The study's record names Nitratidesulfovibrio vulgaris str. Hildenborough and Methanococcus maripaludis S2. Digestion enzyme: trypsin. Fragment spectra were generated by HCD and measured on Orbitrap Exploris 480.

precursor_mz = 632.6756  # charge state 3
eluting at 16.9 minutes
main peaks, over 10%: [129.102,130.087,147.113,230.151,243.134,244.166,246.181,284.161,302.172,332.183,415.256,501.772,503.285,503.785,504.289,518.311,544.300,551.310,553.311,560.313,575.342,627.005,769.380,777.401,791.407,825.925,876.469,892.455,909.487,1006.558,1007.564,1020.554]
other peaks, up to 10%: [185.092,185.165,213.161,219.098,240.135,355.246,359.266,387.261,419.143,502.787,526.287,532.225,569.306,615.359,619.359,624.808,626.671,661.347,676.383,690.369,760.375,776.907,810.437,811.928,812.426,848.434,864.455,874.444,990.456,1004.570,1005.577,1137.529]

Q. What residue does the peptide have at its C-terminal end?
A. Lysine, symbol K.

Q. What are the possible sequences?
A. RVVYTGDTKVSDTDLVK
Estimated probability: 99%

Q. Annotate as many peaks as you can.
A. 129.102 (y1-H2O+), 130.087 (y1-NH3+), 147.113 (y1+), 185.165 (int. LV-CO), 213.161 (int. LV), 230.151 (int. TK), 246.181 (y2+), 355.246 (b3+), 359.266 (y3+), 419.143 (int. SDTD), 501.772 (b9-H2O++), 502.787 (y9++), 503.285 (y9++ isotope), 518.311 (b4+), 544.300 (y10-H2O++), 551.310 (b10-H2O++), 553.311 (y10++), 560.313 (b10++), 575.342 (y5+), 619.359 (b5+), 626.671 (parent-H2O+++), 627.005 (parent-NH3+++), 661.347 (b12++), 676.383 (b6+), 690.369 (y6+), 760.375 (y7-NH3+), 769.380 (b14++), 777.401 (y7+), 791.407 (b7+), 825.925 (b15++), 864.455 (a8+), 874.444 (b8-H2O+), 876.469 (y8+), 892.455 (b8+), 1004.570 (y9+), 1020.554 (b9+)

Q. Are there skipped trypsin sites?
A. 2 altogether: after R1 and K9.

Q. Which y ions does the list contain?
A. y1, y2, y3, y5, y6, y7, y8, y9 and y10.

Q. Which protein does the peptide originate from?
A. Rhodopsin-like GPCR superfamily:Beta-lactamase-like (MMP0431, Q6M041, Methanococcus maripaludis), residues 157 to 173.

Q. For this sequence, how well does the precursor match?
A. By calculation the m/z is 632.6739, which means an error of +2.6 ppm.